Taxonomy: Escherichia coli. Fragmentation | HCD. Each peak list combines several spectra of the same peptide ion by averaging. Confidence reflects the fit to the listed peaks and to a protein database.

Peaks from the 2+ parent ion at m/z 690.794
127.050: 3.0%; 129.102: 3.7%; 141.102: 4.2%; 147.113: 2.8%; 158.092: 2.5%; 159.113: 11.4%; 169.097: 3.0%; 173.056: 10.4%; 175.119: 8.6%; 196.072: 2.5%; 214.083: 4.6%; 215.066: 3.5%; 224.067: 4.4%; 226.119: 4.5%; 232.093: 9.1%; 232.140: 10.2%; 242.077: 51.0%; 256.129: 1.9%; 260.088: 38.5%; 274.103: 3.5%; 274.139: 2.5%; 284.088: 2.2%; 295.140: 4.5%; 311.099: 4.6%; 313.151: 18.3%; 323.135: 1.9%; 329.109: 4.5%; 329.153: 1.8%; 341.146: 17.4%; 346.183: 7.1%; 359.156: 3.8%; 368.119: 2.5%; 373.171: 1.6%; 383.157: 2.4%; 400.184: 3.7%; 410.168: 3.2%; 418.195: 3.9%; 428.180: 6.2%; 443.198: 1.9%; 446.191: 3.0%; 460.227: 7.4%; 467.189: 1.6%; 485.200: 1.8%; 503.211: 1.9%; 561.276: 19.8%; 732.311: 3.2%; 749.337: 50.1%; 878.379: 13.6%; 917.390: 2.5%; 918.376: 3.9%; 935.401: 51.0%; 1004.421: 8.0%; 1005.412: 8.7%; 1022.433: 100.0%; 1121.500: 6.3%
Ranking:
  N[+0.9840]GSVSGEGMTNNGR	0.99
Modifications: deamidation on N1 | Elemental formula: C51H85N19O24S | Theoretical neutral mass: 1379.5736 Da | Order not shown by the fragments: N1-G2, G8-M9
Fragment annotation: {"175.119": "y1", "232.140": "y2", "346.183": "y3", "460.227": "y4", "561.276": "y5", "749.337": "y7", "878.379": "y8", "935.401": "y9", "1022.433": "y10", "1121.500": "y11", "173.056": "b2", "260.088": "b3", "359.156": "b4", "446.191": "b5", "503.211": "b6", "158.092": "y1-NH3", "443.198": "y4-NH3", "732.311": "y7-NH3", "917.390": "y9-H2O", "918.376": "y9-NH3", "1004.421": "y10-H2O", "1005.412": "y10-NH3", "242.077": "b3-H2O", "341.146": "b4-H2O", "428.180": "b5-H2O", "485.200": "b6-H2O", "232.093": "a3", "418.195": "a5", "256.129": "SVS-H2O internal", "274.103": "SGE internal", "274.139": "SVS internal", "373.171": "VSGE internal"}